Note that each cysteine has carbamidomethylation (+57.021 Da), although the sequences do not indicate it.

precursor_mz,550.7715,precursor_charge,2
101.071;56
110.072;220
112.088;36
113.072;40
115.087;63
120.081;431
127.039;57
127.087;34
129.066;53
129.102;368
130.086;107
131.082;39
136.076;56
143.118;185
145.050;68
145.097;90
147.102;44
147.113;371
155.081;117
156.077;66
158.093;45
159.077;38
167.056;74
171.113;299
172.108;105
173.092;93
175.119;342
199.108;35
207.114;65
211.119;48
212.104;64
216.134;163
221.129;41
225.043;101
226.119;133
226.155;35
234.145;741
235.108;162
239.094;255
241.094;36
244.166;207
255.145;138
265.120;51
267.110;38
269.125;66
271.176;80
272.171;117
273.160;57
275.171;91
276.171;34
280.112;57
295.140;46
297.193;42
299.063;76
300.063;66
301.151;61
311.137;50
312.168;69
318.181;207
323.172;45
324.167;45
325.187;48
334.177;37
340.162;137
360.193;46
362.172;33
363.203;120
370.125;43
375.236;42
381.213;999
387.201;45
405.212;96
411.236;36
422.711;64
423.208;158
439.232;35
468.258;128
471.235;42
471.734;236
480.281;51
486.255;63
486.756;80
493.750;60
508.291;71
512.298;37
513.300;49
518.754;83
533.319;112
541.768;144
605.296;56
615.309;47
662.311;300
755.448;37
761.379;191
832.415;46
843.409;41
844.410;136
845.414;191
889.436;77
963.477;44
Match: GGPGAVGGSGEGAK (99%)
Modified residues: none
Calculated monoisotopic mass: 1099.5258 Da
Error: +2.4 ppm
Share of listed intensity explained: 20%
Species: Chlamydomonas reinhardtii
Order taken from the database: G8-E11, G12-A13
Peak annotations: 129.102 [y1-H2O], 130.086 [y1-NH3], 147.113 [y1], 212.104 [b3], 269.125 [b4], 275.171 [y3], 312.168 [a5], 340.162 [b5], 411.236 [a6], 439.232 [b6], 493.750 [y12++], 541.768 [precursor-H2O++], 605.296 [y7], 662.311 [y8], 761.379 [y9], 832.415 [y10], 889.436 [y11]

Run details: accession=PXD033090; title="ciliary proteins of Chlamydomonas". The material is from Chlamydomonas reinhardtii. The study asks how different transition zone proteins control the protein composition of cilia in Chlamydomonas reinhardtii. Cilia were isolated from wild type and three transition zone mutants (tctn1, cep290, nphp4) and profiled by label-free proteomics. Sample conditions: strain: 21gr (CC-1690, mt+); genotype: wild type; material: cilia. Proteolytic enzyme: trypsin. Tandem mass spectra were obtained on Q Exactive HF by means of HCD fragmentation.